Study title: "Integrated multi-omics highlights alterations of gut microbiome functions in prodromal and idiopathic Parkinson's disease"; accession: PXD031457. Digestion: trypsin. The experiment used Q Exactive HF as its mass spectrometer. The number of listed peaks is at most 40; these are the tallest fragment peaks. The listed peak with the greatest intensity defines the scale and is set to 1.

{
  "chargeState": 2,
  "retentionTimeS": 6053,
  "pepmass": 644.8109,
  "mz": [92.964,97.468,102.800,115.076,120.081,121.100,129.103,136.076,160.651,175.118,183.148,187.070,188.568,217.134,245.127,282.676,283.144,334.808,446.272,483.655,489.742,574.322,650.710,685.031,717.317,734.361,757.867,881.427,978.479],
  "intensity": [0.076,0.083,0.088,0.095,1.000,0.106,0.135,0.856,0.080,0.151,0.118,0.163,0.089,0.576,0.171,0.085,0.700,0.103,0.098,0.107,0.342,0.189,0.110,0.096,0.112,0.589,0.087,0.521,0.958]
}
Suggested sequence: YFPFC(+57.02)QIASR
Certainty: very high
Lower-ranked matches: none found
PTMs: carbamidomethylation on C5
Chemical formula: C60H85N15O15S
Calculated mass: 1287.6070 Da
Share of listed intensity explained: 71%
Bonds covered: 6 of 9
Residues the ladder does not order: Y1-F2, I7-S9
What each peak is: 120.081 [Imm-F]; 136.076 [Imm-Y]; 175.118 [y1]; 245.127 [y2-NH3]; 283.144 [a2]; 446.272 [y4]; 489.742 [y8++]; 574.322 [y5]; 734.361 [y6]; 881.427 [y7]; 978.479 [y8]